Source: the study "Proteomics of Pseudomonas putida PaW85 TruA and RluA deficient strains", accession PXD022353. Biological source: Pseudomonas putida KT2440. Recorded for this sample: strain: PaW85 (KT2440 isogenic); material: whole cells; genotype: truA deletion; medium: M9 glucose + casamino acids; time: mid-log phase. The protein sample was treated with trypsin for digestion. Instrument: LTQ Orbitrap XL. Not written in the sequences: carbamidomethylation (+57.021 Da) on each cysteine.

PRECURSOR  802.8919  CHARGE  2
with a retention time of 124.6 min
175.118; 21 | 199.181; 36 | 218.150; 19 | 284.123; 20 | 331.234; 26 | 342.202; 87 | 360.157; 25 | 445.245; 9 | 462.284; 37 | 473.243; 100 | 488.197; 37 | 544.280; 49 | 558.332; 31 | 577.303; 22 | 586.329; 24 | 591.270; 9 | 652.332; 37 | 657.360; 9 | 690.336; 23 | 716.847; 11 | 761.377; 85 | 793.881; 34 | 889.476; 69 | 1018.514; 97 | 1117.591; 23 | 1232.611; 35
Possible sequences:
- ATEADVEKAVESAER (very high, 99%)
Modified residues: none
Calculated mass: 1603.7689 Da
Share of listed intensity explained: 52%
Backbone bonds with an ion: 10 of 14
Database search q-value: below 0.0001
From protein: Betaine aldehyde dehydrogenase (betB, Q88CW7)
Location: 41-55
Taxon: Pseudomonas putida
Fragment assignments: 175.118 is y1 | 284.123 is b3-H2O | 445.245 is y8²⁺ | 488.197 is b5 | 591.270 is y5 | 652.332 is y12²⁺ | 690.336 is y6 | 716.847 is y13²⁺ | 761.377 is y7 | 793.881 is p-H2O²⁺ | 889.476 is y8 | 1018.514 is y9 | 1117.591 is y10 | 1232.611 is y11